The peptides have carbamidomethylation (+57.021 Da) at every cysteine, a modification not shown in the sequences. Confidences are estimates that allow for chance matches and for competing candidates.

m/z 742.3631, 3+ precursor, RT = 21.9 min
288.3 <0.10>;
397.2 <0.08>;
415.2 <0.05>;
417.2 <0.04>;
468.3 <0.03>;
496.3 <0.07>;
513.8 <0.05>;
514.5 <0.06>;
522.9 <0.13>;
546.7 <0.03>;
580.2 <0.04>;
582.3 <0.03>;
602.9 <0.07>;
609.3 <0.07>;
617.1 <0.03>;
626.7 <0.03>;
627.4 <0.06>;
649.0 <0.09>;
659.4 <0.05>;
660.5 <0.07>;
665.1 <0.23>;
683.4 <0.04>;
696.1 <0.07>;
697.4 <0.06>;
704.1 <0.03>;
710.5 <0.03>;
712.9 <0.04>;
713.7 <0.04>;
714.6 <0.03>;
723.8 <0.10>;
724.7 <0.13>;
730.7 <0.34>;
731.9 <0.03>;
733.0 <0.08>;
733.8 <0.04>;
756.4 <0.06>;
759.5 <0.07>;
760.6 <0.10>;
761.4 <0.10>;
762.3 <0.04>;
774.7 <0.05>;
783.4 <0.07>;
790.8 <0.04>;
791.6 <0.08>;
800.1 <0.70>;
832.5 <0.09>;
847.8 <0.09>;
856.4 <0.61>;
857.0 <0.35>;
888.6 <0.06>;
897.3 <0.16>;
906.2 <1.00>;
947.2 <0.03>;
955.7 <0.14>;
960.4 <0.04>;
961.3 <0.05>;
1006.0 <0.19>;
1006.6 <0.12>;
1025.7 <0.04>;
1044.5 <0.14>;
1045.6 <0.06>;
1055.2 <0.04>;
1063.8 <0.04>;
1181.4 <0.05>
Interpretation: VDTVVISSQHDPDATNEEIR
Estimated probability: 99%
Modified residues: none | Backbone bonds with an ion: 14 of 19 | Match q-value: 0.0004 | Precursor neutral mass: 2224.067 Da
Peak labels: 288.3 = y2 | 660.5 = y5 | 761.4 = y6 | 832.5 = y7 | 1044.5 = y9 | 522.9 = y9++ | 649.0 = y11++ | 712.9 = y12++ | 756.4 = y13++ | 800.1 = y14++ | 856.4 = y15++ | 906.2 = y16++ | 955.7 = y17++ | 1006.0 = y18++ | 1063.8 = y19++ | 415.2 = b4 | 514.5 = b5 | 627.4 = b6 | 733.0 = b14++ | 762.3 = y6 iso1 | 1045.6 = y9 iso1

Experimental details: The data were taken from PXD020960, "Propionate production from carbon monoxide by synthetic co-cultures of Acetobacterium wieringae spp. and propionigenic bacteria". Species in the dataset: Acetobacterium wieringae and Anaerotignum neopropionicum DSM 3847. Experimental condition: strain: Acetobacterium wieringae strain JM + Anaerotignum neopropionicum DSM 3847; material: cell pellet; treatment: carbon monoxide with 20 mM acetate; medium: basal medium with 1 mM formate, 0.1 g/L yeast extract, 20 mM acetate, CO/N2/CO2 (50:30:20) headspace; time: day 15; extract: SDS lysate, in-gel trypsin digest; fraction: gel slice 1. Digestion protease: trypsin. Which instrument and fragmentation? LTQ Orbitrap and CID. The fragment scans are low resolution (about ±0.5 m/z).